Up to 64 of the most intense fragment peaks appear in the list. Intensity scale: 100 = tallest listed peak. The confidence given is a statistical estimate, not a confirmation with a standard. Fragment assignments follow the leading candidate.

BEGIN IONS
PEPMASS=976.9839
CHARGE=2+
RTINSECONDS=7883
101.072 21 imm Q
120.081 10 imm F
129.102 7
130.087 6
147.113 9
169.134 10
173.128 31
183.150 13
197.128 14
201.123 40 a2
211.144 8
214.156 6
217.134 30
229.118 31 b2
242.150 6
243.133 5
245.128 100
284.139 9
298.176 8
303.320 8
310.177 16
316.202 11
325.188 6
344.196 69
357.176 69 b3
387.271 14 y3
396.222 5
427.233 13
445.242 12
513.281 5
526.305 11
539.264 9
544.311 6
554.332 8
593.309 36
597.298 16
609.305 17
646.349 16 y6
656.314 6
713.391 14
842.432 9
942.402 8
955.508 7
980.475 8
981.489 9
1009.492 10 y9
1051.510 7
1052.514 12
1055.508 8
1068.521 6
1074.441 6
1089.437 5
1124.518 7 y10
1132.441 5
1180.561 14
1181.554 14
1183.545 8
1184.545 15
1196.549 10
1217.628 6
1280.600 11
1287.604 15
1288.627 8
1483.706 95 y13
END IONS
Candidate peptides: {"DIQIPVYDTFDGSDLRV": "very strong, 99%"}
Modifications: none | Formula: C87H133N21O30 | Intensity explained: 30% | Bond coverage: 7 of 16 | Precursor neutral mass: 1951.953 Da

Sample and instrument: Proteins were proteolysed with trypsin. The spectra were recorded with HCD fragmentation.